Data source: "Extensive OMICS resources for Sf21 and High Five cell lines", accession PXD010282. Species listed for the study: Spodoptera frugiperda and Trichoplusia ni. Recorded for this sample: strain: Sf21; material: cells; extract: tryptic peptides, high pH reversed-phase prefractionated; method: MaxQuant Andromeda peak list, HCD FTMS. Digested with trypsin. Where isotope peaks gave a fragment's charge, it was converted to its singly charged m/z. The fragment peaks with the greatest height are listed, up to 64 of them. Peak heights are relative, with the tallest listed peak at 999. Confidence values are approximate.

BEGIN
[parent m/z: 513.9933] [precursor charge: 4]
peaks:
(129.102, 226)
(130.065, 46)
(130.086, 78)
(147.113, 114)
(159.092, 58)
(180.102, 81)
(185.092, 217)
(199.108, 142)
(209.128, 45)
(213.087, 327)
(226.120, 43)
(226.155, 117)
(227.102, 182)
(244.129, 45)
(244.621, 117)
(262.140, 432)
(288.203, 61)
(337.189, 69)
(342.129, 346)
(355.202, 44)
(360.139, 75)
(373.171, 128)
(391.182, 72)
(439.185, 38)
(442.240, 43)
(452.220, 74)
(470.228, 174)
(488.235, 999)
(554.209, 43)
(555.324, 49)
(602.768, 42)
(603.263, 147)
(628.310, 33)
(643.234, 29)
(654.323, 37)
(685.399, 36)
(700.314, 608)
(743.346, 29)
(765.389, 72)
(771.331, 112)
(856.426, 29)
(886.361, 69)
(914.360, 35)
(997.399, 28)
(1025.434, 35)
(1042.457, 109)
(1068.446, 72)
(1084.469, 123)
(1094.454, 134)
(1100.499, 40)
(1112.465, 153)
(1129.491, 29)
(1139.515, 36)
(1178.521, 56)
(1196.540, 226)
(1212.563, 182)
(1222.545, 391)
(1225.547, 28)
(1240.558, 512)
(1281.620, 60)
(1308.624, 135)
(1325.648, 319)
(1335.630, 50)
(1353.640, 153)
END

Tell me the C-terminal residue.
The residue is lysine (K).

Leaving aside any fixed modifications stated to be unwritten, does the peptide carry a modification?
No.

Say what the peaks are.
y1-18 129.102, y1-17 130.086, y1 147.113, imm. W 159.092, internal-PD-28 185.092, internal-PT 199.108, b2-17 209.128, internal-PD 213.087, b2 226.155, b4-17^2 227.102, y2-18 244.129, y4^2 244.621, y2 262.140, b3-18 337.189, internal-PED 342.129, y3-18 373.171, y3 391.182, internal-PDPE 439.185, b4 470.228, y4 488.235, internal-PDPED 554.209, y5 603.263, internal-PEDWD 643.234, y6 700.314, b6 771.331, b7 886.361, b8-17 1025.434, b8 1042.457, b9 1139.515, a10 1212.563, b10-18 1222.545, b10 1240.558, a11 1325.648, b11-18 1335.630, b11 1353.640

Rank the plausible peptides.
1. KPEDWDDRPTIPDPEDK (near certain)

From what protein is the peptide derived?
Calreticulin (LOC118281274, A0A2H1WNA6, Spodoptera frugiperda), residues 215 to 231; it is shared, with other genes numbering 1.

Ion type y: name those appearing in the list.
y1, y2, y3, y4, y5 and y6.

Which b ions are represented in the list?
b2, b4, b6, b7, b8, b9, b10 and b11.

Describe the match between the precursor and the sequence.
Against the calculated m/z of 513.9932, the error is +0.2 ppm.